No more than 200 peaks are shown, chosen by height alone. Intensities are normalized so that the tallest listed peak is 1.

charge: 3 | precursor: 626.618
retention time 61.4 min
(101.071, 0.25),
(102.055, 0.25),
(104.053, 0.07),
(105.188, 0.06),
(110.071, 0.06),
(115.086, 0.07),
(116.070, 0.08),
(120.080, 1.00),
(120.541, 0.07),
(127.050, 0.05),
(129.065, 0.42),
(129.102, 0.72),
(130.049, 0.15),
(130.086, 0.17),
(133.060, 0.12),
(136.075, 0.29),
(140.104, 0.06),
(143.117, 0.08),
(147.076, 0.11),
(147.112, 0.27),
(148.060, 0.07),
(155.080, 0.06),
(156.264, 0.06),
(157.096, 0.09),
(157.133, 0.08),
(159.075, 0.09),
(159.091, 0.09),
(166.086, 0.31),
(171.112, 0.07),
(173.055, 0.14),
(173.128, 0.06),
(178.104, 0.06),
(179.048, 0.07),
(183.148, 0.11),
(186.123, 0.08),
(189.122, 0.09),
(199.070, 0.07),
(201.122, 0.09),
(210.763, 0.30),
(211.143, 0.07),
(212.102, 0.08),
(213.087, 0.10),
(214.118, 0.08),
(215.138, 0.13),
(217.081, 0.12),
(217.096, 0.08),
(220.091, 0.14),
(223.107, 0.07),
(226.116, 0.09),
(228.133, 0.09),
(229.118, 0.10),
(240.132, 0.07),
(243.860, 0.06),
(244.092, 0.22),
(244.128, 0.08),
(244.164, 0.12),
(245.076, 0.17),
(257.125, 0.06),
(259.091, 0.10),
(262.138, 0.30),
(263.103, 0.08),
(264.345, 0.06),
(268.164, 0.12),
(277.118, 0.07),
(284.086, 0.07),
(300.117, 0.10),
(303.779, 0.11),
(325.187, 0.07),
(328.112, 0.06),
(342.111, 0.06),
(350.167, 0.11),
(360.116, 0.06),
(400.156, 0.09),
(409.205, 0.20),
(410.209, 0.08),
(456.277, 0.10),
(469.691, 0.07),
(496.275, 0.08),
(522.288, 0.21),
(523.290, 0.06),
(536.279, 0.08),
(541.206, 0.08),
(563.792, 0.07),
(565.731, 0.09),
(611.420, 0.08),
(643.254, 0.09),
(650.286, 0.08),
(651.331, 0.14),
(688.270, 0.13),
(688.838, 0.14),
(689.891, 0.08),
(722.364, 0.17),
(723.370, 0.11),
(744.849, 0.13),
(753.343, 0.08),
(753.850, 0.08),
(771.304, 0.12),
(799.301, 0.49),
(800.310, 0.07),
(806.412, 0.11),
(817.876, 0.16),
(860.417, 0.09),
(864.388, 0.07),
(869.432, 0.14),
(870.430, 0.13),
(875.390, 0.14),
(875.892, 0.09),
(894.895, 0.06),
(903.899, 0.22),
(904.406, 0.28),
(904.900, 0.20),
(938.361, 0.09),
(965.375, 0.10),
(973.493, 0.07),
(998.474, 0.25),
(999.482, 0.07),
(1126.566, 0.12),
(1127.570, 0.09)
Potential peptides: {"AGDEESYKEFAELFDK": 0.99}
Formula: C84H120N18O31
Explained intensity: 47%
Cleavages seen: 13 of 15
From protein: Arginine kinase-like (LOC116293837, A0A6P8HWY1)
Position in protein: 92-107
Observed mass: 1876.832 Da
Cleavage: one end was not made by the enzyme
Order taken from the database: S6-Y7
Assigned peaks: immonium F at 120.080, y(1)-H2O at 129.102, b(2) at 129.065, y(2) at 262.138, immonium Y at 136.075, y(15)++ isotope at 904.406, y(1) at 147.112, immonium E at 102.055, a(2) at 101.071, y(8) at 998.474, b(3) at 244.092, y(15)++ at 903.899, y(4) at 522.288, y(3) at 409.205, y(15)++ 2nd isotope at 904.900, y(1)-NH3 at 130.086, y(6) at 722.364, y(13)++ at 817.876, y(5) at 651.331, y(7) at 869.432, y(14)++ at 875.390, y(11)++ at 688.838, y(7) isotope at 870.430, y(12)-NH3++ at 744.849, y(9) at 1126.566, y(6) isotope at 723.370, y(14)++ isotope at 875.892, y(9) isotope at 1127.570, y(3) isotope at 410.209, y(2)-H2O at 244.128, y(8) isotope at 999.482, y(9)++ at 563.792, y(15)-H2O++ at 894.895, y(4) isotope at 523.290

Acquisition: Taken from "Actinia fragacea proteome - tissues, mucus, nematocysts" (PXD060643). The sample was obtained from Actinia fragacea. Sample details: extract: SDT buffer protein extract, trypsin digest. Proteins were proteolysed with trypsin. Instrument = Q Exactive HF; fragmentation = HCD.